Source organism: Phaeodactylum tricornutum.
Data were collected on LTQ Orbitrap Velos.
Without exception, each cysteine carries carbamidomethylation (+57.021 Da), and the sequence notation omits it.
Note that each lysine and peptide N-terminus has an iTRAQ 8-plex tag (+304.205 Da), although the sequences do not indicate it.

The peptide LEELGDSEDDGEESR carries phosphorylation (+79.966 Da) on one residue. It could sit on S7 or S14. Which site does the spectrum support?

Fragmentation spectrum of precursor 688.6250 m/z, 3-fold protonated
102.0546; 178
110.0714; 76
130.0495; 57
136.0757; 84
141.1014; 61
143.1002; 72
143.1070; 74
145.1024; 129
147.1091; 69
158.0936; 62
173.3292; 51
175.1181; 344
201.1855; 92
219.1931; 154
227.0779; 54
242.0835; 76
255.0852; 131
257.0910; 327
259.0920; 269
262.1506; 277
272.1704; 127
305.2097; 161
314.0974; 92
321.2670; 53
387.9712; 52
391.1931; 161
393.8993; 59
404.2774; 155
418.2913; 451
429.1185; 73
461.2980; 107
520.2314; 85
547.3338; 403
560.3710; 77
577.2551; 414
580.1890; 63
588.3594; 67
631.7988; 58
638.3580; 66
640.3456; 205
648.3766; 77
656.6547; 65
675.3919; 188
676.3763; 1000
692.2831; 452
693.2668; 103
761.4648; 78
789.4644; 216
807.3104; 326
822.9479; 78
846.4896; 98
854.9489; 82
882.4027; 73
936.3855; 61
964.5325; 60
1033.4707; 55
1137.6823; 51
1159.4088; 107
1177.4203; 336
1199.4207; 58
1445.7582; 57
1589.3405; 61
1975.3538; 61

On the basis of y5+ at 577.2551, y6+ at 692.2831 and y7+ at 807.3104, the site that fits is S7, not S14. With the modification at S7, the peptide reads LEELGDS(ph)EDDGEESR.

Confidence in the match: confident, 99%
What each peak is: 102.0546 is imm(E), 158.0936 is y1-NH3+, 175.1181 is y1+, 259.0920 is internal EE, 262.1506 is y2+, 305.2097 is tag ion, 391.1931 is y3+, 418.2913 is b1+, 520.2314 is y4+, 547.3338 is b2+, 577.2551 is y5+, 648.3766 is a3+, 676.3763 is b3+, 692.2831 is y6+, 761.4648 is a4+, 789.4644 is b4+, 807.3104 is y7+, 846.4896 is b5+, 1177.4203 is y11-H3PO4+